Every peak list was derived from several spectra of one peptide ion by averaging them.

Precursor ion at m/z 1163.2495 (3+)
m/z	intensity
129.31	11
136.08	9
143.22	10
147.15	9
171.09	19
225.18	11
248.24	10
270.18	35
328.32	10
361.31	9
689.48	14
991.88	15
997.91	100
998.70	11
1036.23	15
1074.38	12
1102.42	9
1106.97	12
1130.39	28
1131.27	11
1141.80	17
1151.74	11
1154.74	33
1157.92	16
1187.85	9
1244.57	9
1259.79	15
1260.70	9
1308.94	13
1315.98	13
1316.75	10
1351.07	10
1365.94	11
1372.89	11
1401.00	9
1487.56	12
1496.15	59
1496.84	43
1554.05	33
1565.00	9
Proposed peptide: GLVIDPYNELDHQRPSNQTETEYVSQILTK (90%)
Formula: C152H239N41O53
Calculated monoisotopic mass: 3486.7267 Da
Intensity explained: 53%
Residues whose order the peaks leave open: G1-L2, P6-Y7, H12-Y23, S25-I27
Assignments: 147.15 = y1, 248.24 = y2, 361.31 = y3, 689.48 = y6, 1130.39 = y19^2+, 1187.85 = y20^2+, 1244.57 = y21^2+, 1308.94 = y22^2+, 1365.94 = y23^2+, 1496.15 = y25^2+, 1036.23 = y26^3+, 1106.97 = y28^3+, 171.09 = b2, 270.18 = b3, 1351.07 = b23^2+, 143.22 = a2, 997.91 = y17^2+ or y25^3+, 136.08 = imm. Y

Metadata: The sample derives from Zea mays. How were the ions fragmented? By HCD. Fragments were measured at unit resolution, so match them within 0.5 m/z.